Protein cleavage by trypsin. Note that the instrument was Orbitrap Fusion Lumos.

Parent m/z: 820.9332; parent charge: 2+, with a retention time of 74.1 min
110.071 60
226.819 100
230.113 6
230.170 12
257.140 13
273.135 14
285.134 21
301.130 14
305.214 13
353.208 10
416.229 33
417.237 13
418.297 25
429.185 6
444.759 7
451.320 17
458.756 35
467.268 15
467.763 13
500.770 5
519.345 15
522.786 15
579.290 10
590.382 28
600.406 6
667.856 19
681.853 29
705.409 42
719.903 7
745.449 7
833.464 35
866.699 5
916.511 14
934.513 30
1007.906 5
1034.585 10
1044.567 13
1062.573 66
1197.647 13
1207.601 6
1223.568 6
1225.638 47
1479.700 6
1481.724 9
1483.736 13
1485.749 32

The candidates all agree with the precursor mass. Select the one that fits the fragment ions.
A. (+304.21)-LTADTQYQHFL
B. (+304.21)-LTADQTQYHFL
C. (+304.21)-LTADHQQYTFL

Which one? B, (+304.21)-LTADQTQYHFL. The matched b and y ions number 9 for A, 12 for B and 6 for C.

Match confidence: 0.99
Annotated peaks: {"110.071": "immonium H", "230.113": "internal QT", "257.140": "internal HF-CO", "273.135": "internal YH-CO", "285.134": "internal HF", "301.130": "internal YH", "305.214": "tag ion", "416.229": "y(3)", "418.297": "b(1)", "429.185": "internal QYH", "519.345": "b(2)", "579.290": "y(4)", "590.382": "b(3)", "681.853": "b(9)²⁺", "705.409": "b(4)", "833.464": "b(5)", "916.511": "b(6)-H2O", "934.513": "b(6)", "1034.585": "a(7)", "1044.567": "b(7)-H2O", "1062.573": "b(7)", "1197.647": "a(8)", "1223.568": "y(10)", "1225.638": "b(8)"}